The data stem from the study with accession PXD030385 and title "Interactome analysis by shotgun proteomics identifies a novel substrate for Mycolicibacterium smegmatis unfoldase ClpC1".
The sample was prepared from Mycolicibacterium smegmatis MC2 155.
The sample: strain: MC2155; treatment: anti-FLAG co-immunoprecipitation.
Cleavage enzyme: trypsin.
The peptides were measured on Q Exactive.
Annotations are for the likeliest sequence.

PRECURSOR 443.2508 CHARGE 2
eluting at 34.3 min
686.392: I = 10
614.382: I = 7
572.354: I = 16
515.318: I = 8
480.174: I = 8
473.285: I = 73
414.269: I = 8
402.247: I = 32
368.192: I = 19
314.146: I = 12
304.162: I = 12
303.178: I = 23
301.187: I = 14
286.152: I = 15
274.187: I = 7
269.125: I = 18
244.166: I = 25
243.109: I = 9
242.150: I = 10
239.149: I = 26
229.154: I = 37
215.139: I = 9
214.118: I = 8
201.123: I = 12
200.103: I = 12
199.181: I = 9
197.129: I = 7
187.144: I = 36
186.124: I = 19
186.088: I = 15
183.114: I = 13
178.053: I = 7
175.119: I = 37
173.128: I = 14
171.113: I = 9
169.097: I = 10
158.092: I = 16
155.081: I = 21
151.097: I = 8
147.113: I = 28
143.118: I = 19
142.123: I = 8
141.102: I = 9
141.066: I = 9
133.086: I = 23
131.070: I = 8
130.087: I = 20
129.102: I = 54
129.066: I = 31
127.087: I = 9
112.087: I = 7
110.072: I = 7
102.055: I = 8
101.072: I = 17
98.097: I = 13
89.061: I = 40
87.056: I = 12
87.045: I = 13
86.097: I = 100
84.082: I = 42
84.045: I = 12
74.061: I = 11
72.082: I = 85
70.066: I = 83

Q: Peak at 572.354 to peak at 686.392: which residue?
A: Subtraction gives 114.038, which matches the residue mass of asparagine (N) (114.043).

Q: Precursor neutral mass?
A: The expression (m/z − 1.00728) × 2 evaluates to 884.487 Da.

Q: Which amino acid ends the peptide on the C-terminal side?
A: Arginine, i.e. R.

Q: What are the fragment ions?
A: V immonium 72.082, N immonium 87.056, a2 101.072, R-NH3 immonium 112.087, b2 129.066, y1-NH3 158.092, y1 175.119, b3 200.103, int(AVA) 242.150, int(GAN) 243.109, y3-NH3 286.152, y3 303.178, b4 314.146, y4 402.247, y5 473.285, y6 572.354, y7 686.392

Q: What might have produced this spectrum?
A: AGANVAVAGR
Conf.: 99%
Could also be: -

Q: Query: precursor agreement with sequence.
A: The theoretical value, m/z 443.2487, yields a relative error of +4.8 ppm.